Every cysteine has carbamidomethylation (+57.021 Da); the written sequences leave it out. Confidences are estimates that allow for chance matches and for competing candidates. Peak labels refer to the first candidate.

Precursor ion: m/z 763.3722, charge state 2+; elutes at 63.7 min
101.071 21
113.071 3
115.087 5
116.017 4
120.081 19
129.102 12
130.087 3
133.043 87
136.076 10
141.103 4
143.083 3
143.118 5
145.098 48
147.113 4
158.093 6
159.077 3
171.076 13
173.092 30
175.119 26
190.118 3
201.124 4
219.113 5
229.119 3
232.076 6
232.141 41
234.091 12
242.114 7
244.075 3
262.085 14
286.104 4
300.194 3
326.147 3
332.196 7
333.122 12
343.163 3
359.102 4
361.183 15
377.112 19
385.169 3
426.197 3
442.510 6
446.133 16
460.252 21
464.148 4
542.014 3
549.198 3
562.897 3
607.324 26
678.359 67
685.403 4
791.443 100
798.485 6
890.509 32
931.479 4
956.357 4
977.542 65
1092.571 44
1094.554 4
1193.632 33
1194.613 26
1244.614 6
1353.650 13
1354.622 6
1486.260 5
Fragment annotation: y1 = 175.12, y2 = 232.14, y3 = 361.18, y4 = 460.25, y5 = 607.32, y6 = 678.36, y7 = 791.44, y8 = 890.51, y9 = 977.54, y10 = 1092.57, y12 = 1353.65, b2 = 173.09, b3 = 333.12, b5 = 549.20, y1-NH3 = 158.09, a2 = 145.10, int(VE-CO) = 201.12, int(AF) = 219.11, int(VE) = 229.12, int(AC) = 232.08, int(CT-CO) = 234.09, int(CT-H2O) = 244.08, int(CT) = 262.09, int(SVI) = 300.19, int(IAF) = 332.20, int(CTD-H2O) = 359.10, int(CTD) = 377.11, int(CTDS) = 464.15, Imm-F = 120.08, Imm-C(cam) = 133.04
Match: TACTDSVIAFVEGR (99%)
Mods: only the fixed ones; Elemental formula: C64H104N18O23S; Monoisotopic mass: 1524.7242 Da; Mass error: +3.7 ppm; Explained intensity: 75%; Source protein: ABC transporter substrate-binding protein PnrA-like domain-containing protein (HMPREF9195_01007, A0AA87NMG1); Residues: 275-288; Residues whose order the peaks leave open: T1-A2

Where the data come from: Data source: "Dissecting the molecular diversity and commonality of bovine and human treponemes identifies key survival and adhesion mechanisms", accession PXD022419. The sample: organism: Treponema sp. T19; material: cell pellet. The peptides come from proteins digested with trypsin. Spectra from Q Exactive.